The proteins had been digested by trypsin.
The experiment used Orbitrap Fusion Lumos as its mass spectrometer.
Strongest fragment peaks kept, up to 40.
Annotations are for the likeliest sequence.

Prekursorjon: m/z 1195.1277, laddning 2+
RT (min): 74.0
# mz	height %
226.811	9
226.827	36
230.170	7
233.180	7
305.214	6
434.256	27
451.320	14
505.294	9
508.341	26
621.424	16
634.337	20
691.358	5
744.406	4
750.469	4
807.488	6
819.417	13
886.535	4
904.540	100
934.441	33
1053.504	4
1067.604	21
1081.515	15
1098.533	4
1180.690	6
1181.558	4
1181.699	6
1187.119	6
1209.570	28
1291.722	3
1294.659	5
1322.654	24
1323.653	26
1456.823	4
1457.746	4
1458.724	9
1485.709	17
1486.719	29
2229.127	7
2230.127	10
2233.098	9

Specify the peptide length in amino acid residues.
Number of residues: 16.

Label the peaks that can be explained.
| m/z | ion |
|---|---|
| 451.320 | y1 +K[TMTpro] |
| 508.341 | y2 +G |
| 621.424 | y3 +L |
| 750.469 | y4 +E |
| 807.488 | y5 +G |
| 904.540 | y6 +P |
| 1067.604 | y7 +Y |
| 1180.690 | y8 +L |
| 434.256 | b1 +[TMTpro]-E |
| 505.294 | b2 +A |
| 634.337 | b3 +E |
| 691.358 | b4 +G |
| 819.417 | b5 +Q |
| 934.441 | b6 +D |
| 1081.515 | b7 +F |
| 1209.570 | b8 +Q |
| 1322.654 | b9 +L |
| 1485.709 | b10 +Y |
| 886.535 | y6-H2O |
| 1291.722 | y9-NH3 |
| 1294.659 | a9 |
| 305.214 | intact tag |
| 1181.699 | y8+i |
| 1323.653 | b9+i |
| 1486.719 | b10+i |

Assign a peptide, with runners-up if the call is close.
[TMTpro]-EAEGQDFQLYPGELGK[TMTpro] (very high, 99%)